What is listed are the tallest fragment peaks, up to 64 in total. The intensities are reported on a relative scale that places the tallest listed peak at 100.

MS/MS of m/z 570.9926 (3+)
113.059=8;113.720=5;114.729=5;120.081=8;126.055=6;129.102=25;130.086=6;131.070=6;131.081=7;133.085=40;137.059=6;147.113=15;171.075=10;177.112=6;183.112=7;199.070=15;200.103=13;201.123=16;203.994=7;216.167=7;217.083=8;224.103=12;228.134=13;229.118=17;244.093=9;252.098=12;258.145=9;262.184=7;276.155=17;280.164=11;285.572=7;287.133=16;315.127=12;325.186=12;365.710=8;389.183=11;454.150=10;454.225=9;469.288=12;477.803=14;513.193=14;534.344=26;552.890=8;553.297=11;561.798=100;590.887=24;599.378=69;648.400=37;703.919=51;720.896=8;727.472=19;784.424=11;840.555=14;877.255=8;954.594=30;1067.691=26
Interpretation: ESAQDIINLKPLIEK (99%)
Modified residues: none
Formula: C76H131N19O25
Monoisotopic mass: 1709.9564 Da
Precursor mass error: -0.2 ppm
Explained intensity: 58%
Bonds covered: 10 of 14
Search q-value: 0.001
Precursor neutral mass: 1709.956 Da
Order not fixed by the main ion series: E1-S2, A3-Q4, P11-I13
Peak annotations:
113.059=8 "?";113.720=5 "?";114.729=5 "?";120.081=8 "?";126.055=6 "?";129.102=25 "y1-H2O";130.086=6 "y1-NH3";131.070=6 "?";131.081=7 "?";133.085=40 "?";137.059=6 "?";147.113=15 "y1";171.075=10 "?";177.112=6 "?";183.112=7 "?";199.070=15 "b2-H2O";200.103=13 "AQ internal";201.123=16 "DI-CO internal";203.994=7 "?";216.167=7 "?";217.083=8 "b2";224.103=12 "?";228.134=13 "IN internal";229.118=17 "DI internal";244.093=9 "QD internal";252.098=12 "?";258.145=9 "y2-H2O";262.184=7 "?";276.155=17 "y2";280.164=11 "?";285.572=7 "?";287.133=16 "SAQ internal";315.127=12 "AQD internal";325.186=12 "?";365.710=8 "?";389.183=11 "?";454.150=10 "?";454.225=9 "?";469.288=12 "y8-NH3(2+)";477.803=14 "y8(2+)";513.193=14 "b5-H2O";534.344=26 "y9(2+)";552.890=8 "?";553.297=11 "?";561.798=100 "?";590.887=24 "y10(2+)";599.378=69 "y5";648.400=37 "y11(2+)";703.919=51 "y12-NH3(2+)";720.896=8 "?";727.472=19 "y6";784.424=11 "?";840.555=14 "y7";877.255=8 "?";954.594=30 "y8";1067.691=26 "y9"

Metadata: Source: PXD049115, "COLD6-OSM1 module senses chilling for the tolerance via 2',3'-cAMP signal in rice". Species of origin: Oryza sativa. Three-leaf seedlings chilled at 4 °C for 1 h; total protein extracted, pre-cleared on protein A/G beads, immunoprecipitated with anti-GFP antibody, separated by SDS-PAGE; analysed on an Orbitrap Fusion Lumos. Conditions of this sample: material: seedling; genotype: COLD6ind-GFP transgenic; treatment: chilling 4 °C; time: 1 h chilling, three-leaf stage; extract: anti-GFP co-immunoprecipitation. Proteolytic enzyme: trypsin. The mass spectrometer used was Orbitrap Fusion Lumos, with HCD as the fragmentation method.